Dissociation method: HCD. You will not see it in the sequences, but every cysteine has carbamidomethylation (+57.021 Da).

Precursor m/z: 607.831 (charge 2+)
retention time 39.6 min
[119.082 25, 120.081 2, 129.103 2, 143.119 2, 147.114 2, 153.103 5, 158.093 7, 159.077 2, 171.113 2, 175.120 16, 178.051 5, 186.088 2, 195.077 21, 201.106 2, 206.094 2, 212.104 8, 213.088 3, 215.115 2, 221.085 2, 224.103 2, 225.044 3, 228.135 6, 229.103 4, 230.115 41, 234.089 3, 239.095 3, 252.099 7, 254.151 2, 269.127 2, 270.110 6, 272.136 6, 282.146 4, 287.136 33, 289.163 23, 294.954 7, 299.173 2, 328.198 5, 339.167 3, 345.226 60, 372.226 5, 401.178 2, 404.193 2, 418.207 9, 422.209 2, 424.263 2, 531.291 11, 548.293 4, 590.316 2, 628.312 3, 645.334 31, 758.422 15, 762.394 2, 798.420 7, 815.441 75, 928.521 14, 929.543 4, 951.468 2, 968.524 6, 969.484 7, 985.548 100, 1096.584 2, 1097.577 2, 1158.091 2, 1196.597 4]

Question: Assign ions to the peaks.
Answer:
143.119 int(GL-CO)
158.093 y1-NH3
171.113 int(GL)
175.120 y1
186.088 int(QG)
212.104 b2-H2O
213.088 b2-NH3
228.135 int(LN)
230.115 b2
269.127 b3-H2O
270.110 b3-NH3
272.136 y2-NH3
287.136 b3
289.163 y2
299.173 int(QGL)
401.178 y3-NH3
418.207 y3
531.291 y4
628.312 y5-NH3
645.334 y5
758.422 y6
798.420 y7-NH3
815.441 y7
928.521 y8
968.524 y9-NH3
985.548 y9
1096.584 y10-NH3

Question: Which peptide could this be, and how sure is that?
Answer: TQGLGLNLENR
Reliability: almost certain
Runners-up: n/a

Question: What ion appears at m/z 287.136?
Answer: The signal at m/z 287.136 corresponds to b3, namely the first 3 residues (TQG), charge 1+.